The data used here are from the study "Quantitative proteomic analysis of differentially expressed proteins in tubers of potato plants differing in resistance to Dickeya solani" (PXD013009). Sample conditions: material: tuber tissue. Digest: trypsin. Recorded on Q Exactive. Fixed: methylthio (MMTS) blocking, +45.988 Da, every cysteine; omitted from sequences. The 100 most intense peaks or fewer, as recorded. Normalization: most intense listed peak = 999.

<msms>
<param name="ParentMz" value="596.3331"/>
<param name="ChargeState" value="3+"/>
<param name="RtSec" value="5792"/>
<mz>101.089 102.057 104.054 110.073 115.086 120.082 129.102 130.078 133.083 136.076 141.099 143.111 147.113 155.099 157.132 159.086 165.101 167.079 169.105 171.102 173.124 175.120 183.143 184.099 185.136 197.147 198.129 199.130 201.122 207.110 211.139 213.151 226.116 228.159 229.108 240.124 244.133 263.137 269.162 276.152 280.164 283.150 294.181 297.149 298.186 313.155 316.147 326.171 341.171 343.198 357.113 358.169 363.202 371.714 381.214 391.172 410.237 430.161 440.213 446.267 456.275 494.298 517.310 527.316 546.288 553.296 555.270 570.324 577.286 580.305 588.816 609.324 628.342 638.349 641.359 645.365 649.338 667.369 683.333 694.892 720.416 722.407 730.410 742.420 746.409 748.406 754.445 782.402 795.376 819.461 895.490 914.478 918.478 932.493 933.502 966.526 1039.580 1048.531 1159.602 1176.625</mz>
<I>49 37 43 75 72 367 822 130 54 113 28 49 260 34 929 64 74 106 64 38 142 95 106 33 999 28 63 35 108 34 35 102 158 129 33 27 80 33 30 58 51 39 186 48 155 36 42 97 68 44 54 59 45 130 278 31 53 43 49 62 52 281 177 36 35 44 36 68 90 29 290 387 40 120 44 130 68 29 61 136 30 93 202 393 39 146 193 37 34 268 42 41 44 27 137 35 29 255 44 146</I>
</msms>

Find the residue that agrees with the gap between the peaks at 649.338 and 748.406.
The spacing comes out at 99.068. That corresponds to valine (V), residue mass 99.068.

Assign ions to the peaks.
742.420 [y7]; 120.082 [immonium F]; 517.310 [y5]; 748.406 [b6]; 371.714 [y7^2]; 645.365 [y6]; 175.120 [y1]; 649.338 [b5]; 446.267 [y4]; 363.202 [y7-17^2]; 104.054 [immonium M]; 914.478 [b8-18]; 628.342 [y6-17]; 102.057 [immonium E]; 720.416 [a6]; 1039.580 [y10]; 932.493 [b8]

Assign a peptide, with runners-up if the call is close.
KEFMLVPSLPQASLAR (prob. 99%)

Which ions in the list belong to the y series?
y1, y4, y5, y6, y7 and y10.

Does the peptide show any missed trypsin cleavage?
Yes: after K1 (1 in all).

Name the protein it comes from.
Ferritin (Q308A9), residues 63 to 78 (not unique: other genes encoding it, 1).

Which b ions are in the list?
b5, b6 and b8.